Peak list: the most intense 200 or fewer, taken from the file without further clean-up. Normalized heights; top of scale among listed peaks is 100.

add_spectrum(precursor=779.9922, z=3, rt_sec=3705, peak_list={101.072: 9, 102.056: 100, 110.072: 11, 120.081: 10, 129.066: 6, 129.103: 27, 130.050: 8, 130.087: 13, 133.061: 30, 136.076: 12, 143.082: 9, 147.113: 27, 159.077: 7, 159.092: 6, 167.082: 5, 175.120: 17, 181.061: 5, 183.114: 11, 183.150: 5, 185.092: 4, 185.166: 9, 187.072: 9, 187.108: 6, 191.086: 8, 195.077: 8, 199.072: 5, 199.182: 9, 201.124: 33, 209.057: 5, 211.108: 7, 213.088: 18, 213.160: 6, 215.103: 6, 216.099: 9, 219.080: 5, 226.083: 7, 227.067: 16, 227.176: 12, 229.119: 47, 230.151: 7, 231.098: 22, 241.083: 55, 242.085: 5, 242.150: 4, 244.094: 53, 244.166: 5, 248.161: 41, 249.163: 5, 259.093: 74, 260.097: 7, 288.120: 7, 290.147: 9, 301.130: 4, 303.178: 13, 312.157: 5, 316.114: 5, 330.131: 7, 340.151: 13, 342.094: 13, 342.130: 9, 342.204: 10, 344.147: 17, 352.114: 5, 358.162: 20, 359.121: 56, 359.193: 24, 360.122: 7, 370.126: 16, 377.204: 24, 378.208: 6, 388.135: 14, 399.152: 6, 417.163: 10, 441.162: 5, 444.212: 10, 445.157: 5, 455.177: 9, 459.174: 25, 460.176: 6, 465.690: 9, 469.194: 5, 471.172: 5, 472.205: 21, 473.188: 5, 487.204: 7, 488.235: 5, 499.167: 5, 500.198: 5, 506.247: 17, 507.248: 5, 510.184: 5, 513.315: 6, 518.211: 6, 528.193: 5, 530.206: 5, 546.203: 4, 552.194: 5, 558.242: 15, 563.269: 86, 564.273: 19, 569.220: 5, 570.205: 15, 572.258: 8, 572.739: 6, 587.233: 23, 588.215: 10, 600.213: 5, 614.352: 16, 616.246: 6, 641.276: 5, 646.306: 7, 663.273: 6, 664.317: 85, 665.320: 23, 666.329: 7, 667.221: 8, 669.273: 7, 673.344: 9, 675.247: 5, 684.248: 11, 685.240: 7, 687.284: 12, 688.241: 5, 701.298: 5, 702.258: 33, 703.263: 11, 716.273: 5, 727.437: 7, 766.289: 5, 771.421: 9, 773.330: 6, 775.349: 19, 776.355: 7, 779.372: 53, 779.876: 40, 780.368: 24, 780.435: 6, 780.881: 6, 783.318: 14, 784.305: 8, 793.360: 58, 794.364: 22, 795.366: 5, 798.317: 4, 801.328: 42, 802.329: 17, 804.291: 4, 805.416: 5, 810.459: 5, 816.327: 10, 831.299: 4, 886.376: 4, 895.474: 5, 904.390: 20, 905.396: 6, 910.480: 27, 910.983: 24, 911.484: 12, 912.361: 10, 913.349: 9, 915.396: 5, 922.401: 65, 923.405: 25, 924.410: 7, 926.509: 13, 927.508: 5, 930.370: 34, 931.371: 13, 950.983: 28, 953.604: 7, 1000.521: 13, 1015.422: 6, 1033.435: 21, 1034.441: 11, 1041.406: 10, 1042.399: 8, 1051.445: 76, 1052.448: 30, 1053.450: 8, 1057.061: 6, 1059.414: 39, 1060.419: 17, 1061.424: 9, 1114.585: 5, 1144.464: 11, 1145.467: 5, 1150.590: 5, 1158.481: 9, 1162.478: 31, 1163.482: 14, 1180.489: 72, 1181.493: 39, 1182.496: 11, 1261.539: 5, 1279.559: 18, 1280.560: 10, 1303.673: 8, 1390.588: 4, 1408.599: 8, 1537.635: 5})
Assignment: DQDLDDVEEVEEEETGEETK
Confidence: near certain
Mods: none; Chemical formula: C93H144N22O48; Calculated mass: 2336.9503 Da; Mass error: +1.9 ppm; Bond coverage: 18 of 19; Precursor neutral mass: 2336.955 Da; Order not fixed by the main ion series: D1-Q2
Explained peaks: 101.072 (imm Q); 102.056 (imm E); 129.103 (y1-H2O+); 130.087 (y1-NH3+); 147.113 (y1+); 159.077 (int(TG)); 187.072 (int(GE)); 187.108 (int(DV-CO)); 201.124 (int(DL-CO)); 213.088 (int(ET-H2O)); 215.103 (int(DV)); 216.099 (a2+); 226.083 (b2-H2O+); 227.067 (b2-NH3+); 229.119 (int(DL)); 230.151 (y2-H2O+); 231.098 (int(ET)); 241.083 (int(EE-H2O)); 242.085 (int(EE-H2O) iso1); 244.094 (b2+); 248.161 (y2+); 249.163 (y2+ iso1); 259.093 (int(EE)); 260.097 (int(EE) iso1); 288.120 (int(ETG)); 316.114 (int(GEE)); 330.131 (int(DDV)); 340.151 (int(VEE-H2O)); 342.094 (b3-NH3+); 344.147 (int(DLD)); 358.162 (int(VEE)); 359.121 (b3+); 359.193 (y3-H2O+); 360.122 (b3+ iso1); 370.126 (int(EEE-H2O)); 377.204 (y3+); 378.208 (y3+ iso1); 388.135 (int(EEE)); 417.163 (int(EETG)); 444.212 (a4+); 455.177 (b4-NH3+); 459.174 (int(DLDD)); 460.176 (int(DLDD) iso1); 472.205 (b4+); 473.188 (int(DVEE)); 487.204 (int(EEVE)); 488.235 (y4-H2O+); 506.247 (y4+); 507.248 (y4+ iso1); 563.269 (y5+); 564.273 (y5+ iso1); 569.220 (b5-H2O+); 570.205 (b5-NH3+); 587.233 (b5+); 646.306 (y6-H2O+); 664.317 (y6+); 665.320 (y6+ iso1); 666.329 (y6+ iso2); 684.248 (b6-H2O+); 702.258 (b6+); 703.263 (b6+ iso1); 773.330 (a7+); 775.349 (y7-H2O+); 776.355 (y7-H2O+ iso1); 783.318 (b7-H2O+); 784.305 (b7-NH3+); 793.360 (y7+); 794.364 (y7+ iso1); 795.366 (y7+ iso2); 801.328 (b7+); 802.329 (b7+ iso1); 904.390 (y8-H2O+); 905.396 (y8-H2O+ iso1); 912.361 (b8-H2O+); 913.349 (b8-NH3+); 922.401 (y8+); 923.405 (y8+ iso1); 924.410 (y8+ iso2); 930.370 (b8+); 931.371 (b8+ iso1); 1033.435 (y9-H2O+); 1034.441 (y9-H2O+ iso1); 1041.406 (b9-H2O+); 1051.445 (y9+); 1052.448 (y9+ iso1); 1053.450 (y9+ iso2); 1059.414 (b9+); 1060.419 (b9+ iso1); 1061.424 (b9+ iso2); 1158.481 (b10+); 1162.478 (y10-H2O+); 1163.482 (y10-H2O+ iso1); 1180.489 (y10+); 1181.493 (y10+ iso1); 1182.496 (y10+ iso2); 1261.539 (y11-H2O+); 1279.559 (y11+); 1280.560 (y11+ iso1); 1390.588 (y12-H2O+); 1408.599 (y12+); 1537.635 (y13+)

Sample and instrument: This sample is of Homo sapiens origin. Sample conditions: material: bladder tissue; method: LC-MS/MS, Q Exactive HF. Fragmentation used: HCD.